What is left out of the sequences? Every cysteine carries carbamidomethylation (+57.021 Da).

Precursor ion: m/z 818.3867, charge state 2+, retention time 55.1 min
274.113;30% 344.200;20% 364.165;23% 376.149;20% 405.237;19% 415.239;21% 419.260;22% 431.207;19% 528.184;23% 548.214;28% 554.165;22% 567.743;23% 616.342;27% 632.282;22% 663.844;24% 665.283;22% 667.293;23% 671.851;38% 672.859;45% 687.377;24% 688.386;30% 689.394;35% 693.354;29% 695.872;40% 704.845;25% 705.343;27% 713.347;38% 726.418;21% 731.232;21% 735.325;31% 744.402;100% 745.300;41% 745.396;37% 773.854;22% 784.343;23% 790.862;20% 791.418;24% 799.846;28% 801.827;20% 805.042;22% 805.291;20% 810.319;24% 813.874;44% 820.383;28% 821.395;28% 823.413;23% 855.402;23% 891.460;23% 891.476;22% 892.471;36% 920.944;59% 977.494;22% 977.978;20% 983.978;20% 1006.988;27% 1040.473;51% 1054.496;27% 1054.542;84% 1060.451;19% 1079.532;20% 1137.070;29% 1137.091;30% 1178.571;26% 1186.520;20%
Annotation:
* 364.165 = y3 +CGK
* 687.377 = y6 +PLL
* 744.402 = y7 +G
* 891.476 = y8 +F
* 1054.542 = y9 +Y
* 745.300 = b6
Best hit: STETYYFGPLLCGK
Confidence: moderate
Precursor neutral mass: 1634.759 Da

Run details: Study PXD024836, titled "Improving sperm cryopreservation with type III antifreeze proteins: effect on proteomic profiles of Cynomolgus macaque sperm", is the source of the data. The sample: organism: Macaca fascicularis; material: sperm. Protein digestion was performed with trypsin. Mass spectrometer: timsTOF Pro.